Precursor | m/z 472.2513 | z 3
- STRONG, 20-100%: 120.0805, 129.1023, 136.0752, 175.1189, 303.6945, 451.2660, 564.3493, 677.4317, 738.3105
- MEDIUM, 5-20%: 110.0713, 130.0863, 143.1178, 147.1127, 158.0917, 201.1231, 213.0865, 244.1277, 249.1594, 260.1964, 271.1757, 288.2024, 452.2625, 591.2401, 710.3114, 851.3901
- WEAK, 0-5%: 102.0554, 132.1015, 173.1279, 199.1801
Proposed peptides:
* KDMESFILYLR [99%]
Mods: none
Chemical formula: C65H103N15O18S
Calculated mass: 1413.7326 Da
Matched intensity: 78%
Cleavages seen: 7 of 10
Species: Streptococcus mutans
Precursor neutral mass: 1413.732 Da
Peak identities:
- 102.0554: immonium E
- 120.0805: immonium F
- 136.0752: immonium Y
- 158.0917: y1-NH3
- 175.1189: y1
- 244.1277: b2
- 271.1757: y2-NH3
- 288.2024: y2
- 451.2660: y3
- 564.3493: y4
- 591.2401: b5
- 677.4317: y5
- 710.3114: a6
- 738.3105: b6
- 851.3901: b7

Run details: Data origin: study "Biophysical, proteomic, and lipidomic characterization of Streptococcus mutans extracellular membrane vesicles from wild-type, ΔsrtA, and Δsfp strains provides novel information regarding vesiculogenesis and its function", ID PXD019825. Species: Streptococcus mutans serotype C. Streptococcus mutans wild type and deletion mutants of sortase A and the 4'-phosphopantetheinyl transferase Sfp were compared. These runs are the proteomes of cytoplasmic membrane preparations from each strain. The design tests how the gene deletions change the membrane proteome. Conditions of this sample: material: cytoplasmic membrane; medium: Terleckyj defined medium; genotype: srtA deletion. Cleaved with trypsin. The mass spectrometer was Q Exactive HF.